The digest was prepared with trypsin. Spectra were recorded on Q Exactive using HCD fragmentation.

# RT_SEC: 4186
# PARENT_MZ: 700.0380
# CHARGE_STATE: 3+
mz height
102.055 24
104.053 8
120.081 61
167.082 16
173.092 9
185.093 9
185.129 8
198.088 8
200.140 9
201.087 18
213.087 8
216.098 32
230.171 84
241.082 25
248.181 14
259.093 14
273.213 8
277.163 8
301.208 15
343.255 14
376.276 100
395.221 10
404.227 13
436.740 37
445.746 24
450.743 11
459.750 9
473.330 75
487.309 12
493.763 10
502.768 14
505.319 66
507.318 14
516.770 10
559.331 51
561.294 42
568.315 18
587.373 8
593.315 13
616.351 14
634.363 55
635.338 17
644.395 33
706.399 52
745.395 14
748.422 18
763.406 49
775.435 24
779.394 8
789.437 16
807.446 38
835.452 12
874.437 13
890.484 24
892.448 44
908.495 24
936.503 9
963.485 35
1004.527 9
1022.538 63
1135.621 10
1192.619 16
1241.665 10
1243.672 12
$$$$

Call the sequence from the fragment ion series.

Since the precursor at m/z 700.0380 has charge 3+, its neutral mass is 2097.092 Da.

Beginning at water plus a proton (19.018), read the y ions from the C-terminus:
y1 376.276: +357.258 = K(+229.16)
y2 505.319: +129.043 = E
y3 634.363: +129.044 = E
y4 763.406: +129.043 = E
y5 892.448: +129.042 = E
y6 963.485: +71.037 = A
End of the y ladder to MH+: 1134.61 = an unresolved gap

Series: b; read from: N-terminus; start: a proton (1.007):
b1 343.255: +342.248 = L/I with the terminal +229.16
b3 559.331: +216.076 = possibly D + T, or E + S (order not shown)
b4 706.399: +147.068 = F
b5 807.446: +101.047 = T
b6 908.495: +101.049 = T
b7 1022.538: +114.043 = N
b8 1135.621: +113.083 = L/I

Result: [+229.1629]-L(216.076 Da)FTTNLAEEEEK[+229.1629], incomplete where a mass is shown. Each L may be isoleucine.

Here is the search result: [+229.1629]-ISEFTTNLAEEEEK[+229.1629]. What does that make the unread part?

SE accounts for the 216.076 gap (calc. 216.075).
Total: 2097.088 Da calculated, 2097.092 Da from the precursor.

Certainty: high, 99%
Peaks accounted for: 102.055 -> Imm-E; 120.081 -> Imm-F; 173.092 -> int. AE-CO; 185.129 -> int. LA; 198.088 -> int. TN-H2O; 201.087 -> int. AE; 216.098 -> int. TN; 230.171 -> intact tag; 241.082 -> int. EE-H2O; 259.093 -> int. EE; 343.255 -> b1+; 376.276 -> y1+; 487.309 -> y2-H2O+; 505.319 -> y2+; 559.331 -> b3+; 616.351 -> y3-H2O+; 634.363 -> y3+; 706.399 -> b4+; 745.395 -> y4-H2O+; 763.406 -> y4+; 789.437 -> b5-H2O+; 807.446 -> b5+; 874.437 -> y5-H2O+; 890.484 -> b6-H2O+; 892.448 -> y5+; 908.495 -> b6+; 963.485 -> y6+; 1004.527 -> b7-H2O+; 1022.538 -> b7+; 1135.621 -> b8+